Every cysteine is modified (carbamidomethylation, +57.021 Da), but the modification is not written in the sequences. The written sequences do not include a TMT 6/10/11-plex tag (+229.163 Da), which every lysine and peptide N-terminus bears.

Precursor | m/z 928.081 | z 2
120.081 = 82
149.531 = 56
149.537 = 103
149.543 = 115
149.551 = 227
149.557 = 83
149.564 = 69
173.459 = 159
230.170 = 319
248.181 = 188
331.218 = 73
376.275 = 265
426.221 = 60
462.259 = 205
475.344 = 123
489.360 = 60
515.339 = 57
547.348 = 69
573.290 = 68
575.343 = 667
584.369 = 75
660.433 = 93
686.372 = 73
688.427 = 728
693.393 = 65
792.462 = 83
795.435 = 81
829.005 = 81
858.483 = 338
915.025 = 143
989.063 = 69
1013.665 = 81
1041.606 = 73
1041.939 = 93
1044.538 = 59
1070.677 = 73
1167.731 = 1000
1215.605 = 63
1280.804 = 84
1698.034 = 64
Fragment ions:
230.170 cleaved tag
331.218 b1
376.275 y1
462.259 b2
475.344 y2
547.348 a3
575.343 b3
584.369 y9(2+)
660.433 a4
688.427 b4
1013.665 y7
1070.677 y8
1167.731 y9
1280.804 y10
Hits:
  TMLIPGPSLQIVK, secure
Modifications: only the fixed ones
Intensity explained: 60%
Cleavages seen: 8 of 12
Measured neutral mass: 1854.147 Da
Residues the ladder does not order: P7-I11

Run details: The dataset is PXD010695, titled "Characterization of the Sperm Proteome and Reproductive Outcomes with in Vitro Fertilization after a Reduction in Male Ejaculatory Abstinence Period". Taxonomy: Homo sapiens. Recorded for this sample: material: sperm from semen; clinical group: normal. The digesting enzyme was trypsin. The peptide ions were fragmented by HCD; the mass spectrometer was Orbitrap Fusion.